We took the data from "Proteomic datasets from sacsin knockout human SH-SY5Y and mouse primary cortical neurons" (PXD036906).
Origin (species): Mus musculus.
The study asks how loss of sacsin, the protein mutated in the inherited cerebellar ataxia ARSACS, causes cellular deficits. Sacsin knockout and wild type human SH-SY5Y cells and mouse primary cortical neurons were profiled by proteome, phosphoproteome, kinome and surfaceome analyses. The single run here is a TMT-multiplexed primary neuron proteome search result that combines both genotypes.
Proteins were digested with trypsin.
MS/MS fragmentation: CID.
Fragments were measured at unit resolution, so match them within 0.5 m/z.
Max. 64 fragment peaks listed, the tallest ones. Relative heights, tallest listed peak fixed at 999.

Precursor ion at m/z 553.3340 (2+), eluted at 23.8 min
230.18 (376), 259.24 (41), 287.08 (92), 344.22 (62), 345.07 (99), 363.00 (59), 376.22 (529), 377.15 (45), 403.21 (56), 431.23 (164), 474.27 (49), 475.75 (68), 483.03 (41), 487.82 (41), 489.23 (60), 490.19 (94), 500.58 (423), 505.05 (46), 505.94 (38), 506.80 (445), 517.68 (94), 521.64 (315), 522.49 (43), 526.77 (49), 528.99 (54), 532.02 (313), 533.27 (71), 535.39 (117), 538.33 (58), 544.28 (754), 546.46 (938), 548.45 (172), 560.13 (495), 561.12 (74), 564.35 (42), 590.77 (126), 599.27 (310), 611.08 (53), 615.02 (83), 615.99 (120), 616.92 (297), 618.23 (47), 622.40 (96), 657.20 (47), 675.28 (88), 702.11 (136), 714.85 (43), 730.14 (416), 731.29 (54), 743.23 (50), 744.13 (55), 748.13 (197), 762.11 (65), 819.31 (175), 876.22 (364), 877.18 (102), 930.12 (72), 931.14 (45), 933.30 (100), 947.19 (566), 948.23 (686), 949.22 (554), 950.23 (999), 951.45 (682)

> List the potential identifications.
[TMT6plex]-GGSEGLK[TMT6plex]
Assignment confidence: confident, 99%
Other possibilities: none in contention

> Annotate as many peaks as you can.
[(259.24, "a1"), (287.08, "b1"), (344.22, "b2"), (376.22, "y1"), (377.15, "y1 isotope"), (403.21, "a3"), (431.23, "b3"), (489.23, "y2"), (544.28, "p-H2O++"), (546.46, "y3"), (560.13, "b4"), (561.12, "b4 isotope"), (657.20, "y4-H2O"), (675.28, "y4"), (730.14, "b6"), (731.29, "b6 isotope"), (819.31, "y6")]